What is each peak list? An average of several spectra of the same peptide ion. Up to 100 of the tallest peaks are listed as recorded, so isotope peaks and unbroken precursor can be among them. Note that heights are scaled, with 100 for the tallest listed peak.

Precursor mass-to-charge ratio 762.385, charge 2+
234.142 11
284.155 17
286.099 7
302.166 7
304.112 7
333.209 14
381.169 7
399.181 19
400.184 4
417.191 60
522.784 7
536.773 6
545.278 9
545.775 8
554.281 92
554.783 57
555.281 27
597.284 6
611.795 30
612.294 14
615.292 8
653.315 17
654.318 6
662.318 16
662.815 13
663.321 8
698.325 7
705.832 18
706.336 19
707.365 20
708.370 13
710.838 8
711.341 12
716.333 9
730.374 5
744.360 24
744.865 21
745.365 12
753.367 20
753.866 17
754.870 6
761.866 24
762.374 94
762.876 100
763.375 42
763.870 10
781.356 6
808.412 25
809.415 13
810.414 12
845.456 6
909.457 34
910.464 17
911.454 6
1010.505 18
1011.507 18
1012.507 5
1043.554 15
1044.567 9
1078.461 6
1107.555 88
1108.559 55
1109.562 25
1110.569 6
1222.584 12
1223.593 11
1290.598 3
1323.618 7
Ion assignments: 762.876 (parent^2 M+1), 762.374 (parent^2), 554.281 (y10^2), 1107.555 (y10), 417.191 (b4), 554.783 (y10^2 M+1), 1108.559 (y10 M+1), 763.375 (parent^2 M+2), 909.457 (y8), 611.795 (y11^2), 555.281 (y10^2 M+2), 808.412 (y7), 1109.562 (y10 M+2), 753.367 (parent-H2O^2), 707.365 (y6), 706.336 (y13^2 M+1), 399.181 (b4-H2O), 705.832 (y13^2), 1011.507 (y9 M+1), 1010.505 (y9), 910.464 (y8 M+1), 653.315 (y12-H2O^2), 284.155 (b3-H2O), 753.866 (parent-H2O^2 M+1), 662.318 (y12^2), 1043.554 (y10-CH4SO), 612.294 (y11^2 M+1), 333.209 (y3), 708.370 (y6 M+1), 662.815 (y12^2 M+1), 809.415 (y7 M+1), 810.414 (y7 M+2), 1222.584 (y11), 234.142 (y2), 1223.593 (y11 M+1), 763.870 (parent^2 M+3), 1044.567 (y10-CH4SO M+1), 545.278 (y10-H2O^2), 716.333 (b7), 615.292 (b6), 663.321 (y12^2 M+2), 545.775 (y10-H2O^2 M+1), 302.166 (b3), 1323.618 (y12), 286.099 (int(STD-H2O)), 304.112 (int(STD)), 698.325 (b7-H2O), 1078.461 (b10), 911.454 (y8 M+2), 845.456 (y8-CH4SO), 597.284 (b6-H2O), 1110.569 (y10 M+3), 1012.507 (y9 M+2), 730.374 (parent-CH4SO^2), 400.184 (b4-H2O M+1), 1290.598 (b12)
Top candidate: LSTDPTTTNM[Oxidation]LVSK - secure
Explained intensity: 90% | Cleavages seen: 11 of 13

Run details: Sample species: Zea mays. Fragmentation = CID.